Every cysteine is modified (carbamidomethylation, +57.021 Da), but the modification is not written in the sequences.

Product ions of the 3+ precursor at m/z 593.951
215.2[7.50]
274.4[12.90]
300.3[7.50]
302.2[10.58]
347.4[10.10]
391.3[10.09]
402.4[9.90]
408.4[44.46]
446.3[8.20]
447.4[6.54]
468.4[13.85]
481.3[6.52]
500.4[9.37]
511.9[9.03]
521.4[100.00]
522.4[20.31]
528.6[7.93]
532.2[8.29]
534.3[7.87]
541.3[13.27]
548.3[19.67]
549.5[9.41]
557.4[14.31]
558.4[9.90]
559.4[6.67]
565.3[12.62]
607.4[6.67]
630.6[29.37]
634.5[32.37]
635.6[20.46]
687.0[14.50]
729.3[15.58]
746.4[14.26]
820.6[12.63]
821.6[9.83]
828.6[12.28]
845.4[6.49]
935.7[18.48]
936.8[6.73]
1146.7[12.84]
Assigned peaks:
| m/z | ion |
|---|---|
| 408.4 | y3 |
| 521.4 | y4 |
| 634.5 | y5 |
| 820.6 | y6 |
| 935.7 | y7 |
| 468.4 | y7^2+ |
| 500.4 | b5 |
| 746.4 | b7 |
| 845.4 | b8 |
| 1146.7 | b10 |
| 630.6 | b11^2+ |
| 687.0 | b12^2+ |
| 391.3 | y3-NH3 |
| 729.3 | b7-NH3 |
| 522.4 | y4 iso1 |
| 936.8 | y7 iso1 |
Best hit: AANDQDMVDWIINFK, 99%
Matched intensity: 59% | Cleavages seen: 7 of 14 | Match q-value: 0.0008 | Protein: Pleckstrin homology domain protein OPY1 (OPY1, P38271) | Position in protein: 300-314 | Species: Saccharomyces cerevisiae | Measured neutral mass: 1778.831 Da

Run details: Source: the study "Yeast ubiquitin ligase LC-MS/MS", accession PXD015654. The biological source of the sample is Saccharomyces cerevisiae. Sample conditions: material: cells; medium: synthetic complete medium (SILAC light/heavy); time: early logarithmic phase. Digested with trypsin. Run on LTQ Orbitrap Velos, fragmented with CID. MS2 resolution: low (0.5 m/z tolerance).